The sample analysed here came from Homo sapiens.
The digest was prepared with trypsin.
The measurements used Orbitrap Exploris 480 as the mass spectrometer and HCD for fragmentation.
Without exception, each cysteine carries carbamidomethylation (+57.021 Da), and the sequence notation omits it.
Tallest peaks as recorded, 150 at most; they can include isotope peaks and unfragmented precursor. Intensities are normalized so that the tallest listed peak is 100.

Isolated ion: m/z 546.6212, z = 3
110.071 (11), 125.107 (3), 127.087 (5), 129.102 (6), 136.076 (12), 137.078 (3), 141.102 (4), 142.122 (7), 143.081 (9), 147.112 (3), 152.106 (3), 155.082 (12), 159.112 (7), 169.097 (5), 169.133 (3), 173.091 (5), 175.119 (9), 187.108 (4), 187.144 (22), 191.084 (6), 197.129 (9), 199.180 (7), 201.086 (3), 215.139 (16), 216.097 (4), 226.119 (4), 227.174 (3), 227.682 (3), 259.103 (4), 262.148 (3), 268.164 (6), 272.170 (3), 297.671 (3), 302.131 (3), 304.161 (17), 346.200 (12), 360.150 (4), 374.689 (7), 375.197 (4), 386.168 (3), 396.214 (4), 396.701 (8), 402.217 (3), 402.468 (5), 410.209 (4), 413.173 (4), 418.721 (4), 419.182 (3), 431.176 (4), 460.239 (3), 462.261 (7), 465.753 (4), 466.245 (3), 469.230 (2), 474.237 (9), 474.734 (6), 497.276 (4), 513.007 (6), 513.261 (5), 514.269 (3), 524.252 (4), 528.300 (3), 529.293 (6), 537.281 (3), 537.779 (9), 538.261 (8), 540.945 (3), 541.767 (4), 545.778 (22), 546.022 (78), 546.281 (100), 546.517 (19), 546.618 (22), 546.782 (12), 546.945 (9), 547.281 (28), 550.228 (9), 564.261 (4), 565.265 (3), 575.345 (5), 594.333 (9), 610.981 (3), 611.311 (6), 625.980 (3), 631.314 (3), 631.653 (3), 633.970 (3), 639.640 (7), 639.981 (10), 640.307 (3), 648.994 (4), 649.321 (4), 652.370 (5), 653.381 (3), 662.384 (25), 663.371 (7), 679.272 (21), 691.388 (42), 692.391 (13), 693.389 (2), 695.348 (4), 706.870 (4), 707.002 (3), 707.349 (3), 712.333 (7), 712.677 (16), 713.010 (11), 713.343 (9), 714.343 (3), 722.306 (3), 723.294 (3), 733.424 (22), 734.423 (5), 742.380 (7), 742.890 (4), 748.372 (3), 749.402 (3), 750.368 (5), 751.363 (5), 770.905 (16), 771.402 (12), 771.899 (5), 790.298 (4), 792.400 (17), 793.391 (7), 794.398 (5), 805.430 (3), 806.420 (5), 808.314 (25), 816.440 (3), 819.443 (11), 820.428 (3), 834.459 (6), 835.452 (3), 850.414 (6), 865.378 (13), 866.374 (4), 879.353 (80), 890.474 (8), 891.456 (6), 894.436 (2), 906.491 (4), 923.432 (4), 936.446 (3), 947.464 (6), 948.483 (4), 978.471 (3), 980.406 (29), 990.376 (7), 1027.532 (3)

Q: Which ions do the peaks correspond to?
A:
110.07: immonium H
127.09: a2
155.08: b2
175.12: y1
216.10: AGS internal
226.12: b3
272.17: y2
297.67: y5 2+
346.20: y6 2+
374.69: b8 2+
410.21: b9 2+
474.24: b10 2+
474.73: b10 2+ iso1
497.28: y4
514.27: y15 3+
540.95: parent-NH3 3+
546.62: parent 3+
594.33: y5
611.31: b7
691.39: y6
692.39: y6 iso1
693.39: y6 iso2
706.87: y13 2+
742.38: y14 2+
748.37: b8
770.91: y15 2+
771.40: y15 2+ iso1
771.90: y15 2+ iso2
819.44: y7
890.47: y8
947.46: b10
1027.53: y9

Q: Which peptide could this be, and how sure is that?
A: {"PGAGSLQHAQPPPQPR": 0.99}